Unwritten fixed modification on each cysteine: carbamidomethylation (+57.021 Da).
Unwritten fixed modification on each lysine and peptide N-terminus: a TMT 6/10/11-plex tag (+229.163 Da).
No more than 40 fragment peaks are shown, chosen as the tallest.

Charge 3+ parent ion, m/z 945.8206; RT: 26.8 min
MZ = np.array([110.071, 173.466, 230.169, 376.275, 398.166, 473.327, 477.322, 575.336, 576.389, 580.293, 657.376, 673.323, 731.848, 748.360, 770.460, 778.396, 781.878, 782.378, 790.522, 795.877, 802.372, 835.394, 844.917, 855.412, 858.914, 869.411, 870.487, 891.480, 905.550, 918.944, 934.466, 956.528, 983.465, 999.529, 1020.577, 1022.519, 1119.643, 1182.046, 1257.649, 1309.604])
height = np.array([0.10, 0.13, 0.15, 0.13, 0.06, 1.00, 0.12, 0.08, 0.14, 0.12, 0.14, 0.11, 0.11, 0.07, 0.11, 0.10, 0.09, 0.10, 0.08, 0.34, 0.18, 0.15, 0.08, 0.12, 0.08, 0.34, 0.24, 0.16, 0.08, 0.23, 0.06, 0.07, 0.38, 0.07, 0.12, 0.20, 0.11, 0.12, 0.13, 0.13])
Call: STLSCIMHADGSGGIVDDTIVTK (very strong)
Explained intensity: 31%; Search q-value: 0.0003; Source protein: Aminomethyltransferase (CTHT_0009890, G0S0G0); Taxon: Chaetomium thermophilum; Stretches of unproven order: S1-C5, A9-D10, G11-G14, T19-I20
What each peak is: y1 376.275, y2 477.322, y3 576.389, y5 790.522, y6 905.550, y7 1020.577, y8 1119.643, b5 778.396, b6 891.480, b7 1022.519, b8(2+) 580.293, b10(2+) 673.323, b14(2+) 802.372, b15(2+) 858.914, immonium H 110.071, intact tag 230.169

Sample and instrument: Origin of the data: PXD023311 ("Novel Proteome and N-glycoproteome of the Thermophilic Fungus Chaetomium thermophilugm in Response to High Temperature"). Derived from Thermochaetoides thermophila. Experimental condition: strain: CGMCC 3.17990; material: mycelium; medium: CCM medium; time: 3 days growth; temperature: 30, 50 and 55 °C mixed in one TMT set; fraction: 1. Enzymatic digestion was performed using trypsin. The instrument in this experiment was Q Exactive Plus; ions were fragmented by HCD.